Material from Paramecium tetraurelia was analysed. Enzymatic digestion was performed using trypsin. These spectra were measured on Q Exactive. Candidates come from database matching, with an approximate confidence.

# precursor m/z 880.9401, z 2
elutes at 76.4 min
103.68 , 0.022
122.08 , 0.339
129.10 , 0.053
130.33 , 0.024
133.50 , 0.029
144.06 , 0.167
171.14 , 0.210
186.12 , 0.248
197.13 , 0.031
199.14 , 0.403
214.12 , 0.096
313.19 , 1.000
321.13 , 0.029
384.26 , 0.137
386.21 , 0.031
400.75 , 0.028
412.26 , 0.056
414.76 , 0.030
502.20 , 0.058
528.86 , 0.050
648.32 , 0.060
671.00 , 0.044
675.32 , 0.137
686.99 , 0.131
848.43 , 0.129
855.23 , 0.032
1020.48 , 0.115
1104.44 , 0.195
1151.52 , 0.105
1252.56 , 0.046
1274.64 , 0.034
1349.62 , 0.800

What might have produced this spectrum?
VVNVPTMGDSITEGDVK 0.99

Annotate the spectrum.
m/z 313.19: b3
m/z 1349.62: y13
m/z 199.14: b2
m/z 186.12: int. VN-CO
m/z 675.32: y13^2
m/z 384.26: a4
m/z 848.43: y8
m/z 1020.48: y10
m/z 1151.52: y11
m/z 214.12: int. VN
m/z 648.32: y6
m/z 502.20: int. PTMGD
m/z 412.26: b4
m/z 1252.56: y12
m/z 197.13: int. VP

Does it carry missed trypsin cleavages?
None were missed.

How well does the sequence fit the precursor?
m/z calculated: 880.9404. Resulting error: -0.3 ppm.

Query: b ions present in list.
b2, b3 and b4.

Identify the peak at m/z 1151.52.
Identity of m/z 1151.52: y11 - the last 11 residues (MGDSITEGDVK), charge 1+.